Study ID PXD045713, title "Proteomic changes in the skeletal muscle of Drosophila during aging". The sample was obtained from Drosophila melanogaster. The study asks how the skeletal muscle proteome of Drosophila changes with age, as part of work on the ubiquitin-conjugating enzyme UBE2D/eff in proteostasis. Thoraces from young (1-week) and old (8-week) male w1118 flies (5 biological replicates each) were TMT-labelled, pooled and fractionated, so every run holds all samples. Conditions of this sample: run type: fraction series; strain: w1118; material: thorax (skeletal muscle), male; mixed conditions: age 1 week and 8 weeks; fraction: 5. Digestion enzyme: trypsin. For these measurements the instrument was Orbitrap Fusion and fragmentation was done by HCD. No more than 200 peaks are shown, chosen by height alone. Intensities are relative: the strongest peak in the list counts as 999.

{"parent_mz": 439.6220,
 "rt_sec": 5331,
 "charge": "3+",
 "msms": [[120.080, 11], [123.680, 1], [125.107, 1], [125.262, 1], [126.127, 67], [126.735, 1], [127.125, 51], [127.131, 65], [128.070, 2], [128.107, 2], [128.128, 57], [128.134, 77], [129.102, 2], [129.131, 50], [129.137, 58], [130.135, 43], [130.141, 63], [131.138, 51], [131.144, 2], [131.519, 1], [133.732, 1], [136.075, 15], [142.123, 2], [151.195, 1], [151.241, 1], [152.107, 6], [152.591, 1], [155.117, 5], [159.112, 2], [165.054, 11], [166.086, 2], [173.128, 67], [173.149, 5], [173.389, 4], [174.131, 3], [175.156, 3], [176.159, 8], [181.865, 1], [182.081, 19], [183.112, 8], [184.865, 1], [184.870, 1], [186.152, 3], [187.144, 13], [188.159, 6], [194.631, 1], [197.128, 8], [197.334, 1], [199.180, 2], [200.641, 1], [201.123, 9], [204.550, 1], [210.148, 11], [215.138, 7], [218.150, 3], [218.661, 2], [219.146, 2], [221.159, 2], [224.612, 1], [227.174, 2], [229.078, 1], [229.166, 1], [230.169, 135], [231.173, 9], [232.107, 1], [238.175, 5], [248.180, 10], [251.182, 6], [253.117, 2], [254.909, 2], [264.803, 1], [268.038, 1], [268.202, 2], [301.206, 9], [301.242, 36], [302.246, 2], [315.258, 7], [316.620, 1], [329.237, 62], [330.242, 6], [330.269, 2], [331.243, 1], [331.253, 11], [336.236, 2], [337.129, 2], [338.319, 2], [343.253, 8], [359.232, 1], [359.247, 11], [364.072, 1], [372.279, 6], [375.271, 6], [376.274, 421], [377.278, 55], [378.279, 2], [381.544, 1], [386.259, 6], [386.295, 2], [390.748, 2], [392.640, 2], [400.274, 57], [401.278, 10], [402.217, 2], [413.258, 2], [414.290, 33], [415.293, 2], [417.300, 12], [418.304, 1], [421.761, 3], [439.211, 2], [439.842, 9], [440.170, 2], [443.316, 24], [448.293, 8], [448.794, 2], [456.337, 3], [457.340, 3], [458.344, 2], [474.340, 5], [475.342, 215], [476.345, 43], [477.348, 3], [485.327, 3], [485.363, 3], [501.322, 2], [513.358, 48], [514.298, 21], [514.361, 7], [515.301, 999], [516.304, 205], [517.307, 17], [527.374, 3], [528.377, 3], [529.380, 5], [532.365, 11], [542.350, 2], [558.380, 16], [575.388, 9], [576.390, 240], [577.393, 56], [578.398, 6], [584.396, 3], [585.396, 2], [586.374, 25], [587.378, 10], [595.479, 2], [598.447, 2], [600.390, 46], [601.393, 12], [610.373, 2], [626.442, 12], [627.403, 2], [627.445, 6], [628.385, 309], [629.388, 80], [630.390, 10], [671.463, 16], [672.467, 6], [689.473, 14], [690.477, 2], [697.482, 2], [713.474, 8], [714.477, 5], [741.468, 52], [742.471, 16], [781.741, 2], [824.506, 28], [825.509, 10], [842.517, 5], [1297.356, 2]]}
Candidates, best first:
- (tmt)-VADILTVK(tmt) (prob. 99%)
Calculated mass: 1315.8481 Da; Precursor mass error: -3.0 ppm; Protein match: Aconitate hydratase, mitochondrial (mAcon1, Q9VIE8); Position in protein: 258-265; Organism: Drosophila melanogaster; Observed mass: 1315.844 Da; Order not shown by the fragments: none
Ions assigned: reporter ion (126.127), reporter ion (127.125), reporter ion (127.131), reporter ion (128.128), reporter ion (128.134), reporter ion (129.131), reporter ion (129.137), reporter ion (130.135), reporter ion (130.141), reporter ion (131.138), reporter ion (131.144), internal TV-CO (173.128), internal TV-CO 13C (174.131), internal TV-H2O (183.112), internal LT-CO (187.144), internal LT-H2O (197.128), internal IL-CO (199.180), internal TV (201.123), internal LT (215.138), internal IL (227.174), cleaved tag (230.169), cleaved tag 13C (231.173), y2++ (238.175), a1 (301.242), a1 13C (302.246), b1 (329.237), b1 13C (330.242), b1 13C2 (331.243), y4-H2O++ (336.236), y1-NH3 (359.247), a2 (372.279), y1 (376.274), y1 13C (377.278), y1 13C2 (378.279), b2 (400.274), b2 13C (401.278), y2 (475.342), y2 13C (476.345), y2 13C2 (477.348), b3 (515.301), b3 13C (516.304), b3 13C2 (517.307), y3-H2O (558.380), y3 (576.390), y3 13C (577.393), y3 13C2 (578.398), a4 (600.390), a4 13C (601.393), b4-H2O (610.373), b4 (628.385), b4 13C (629.388), b4 13C2 (630.390), y4-H2O (671.463), y4-H2O 13C (672.467), y4 (689.473), y4 13C (690.477), a5 (713.474), a5 13C (714.477), b5 (741.468), b5 13C (742.471), b6-H2O (824.506), b6-H2O 13C (825.509), b6 (842.517)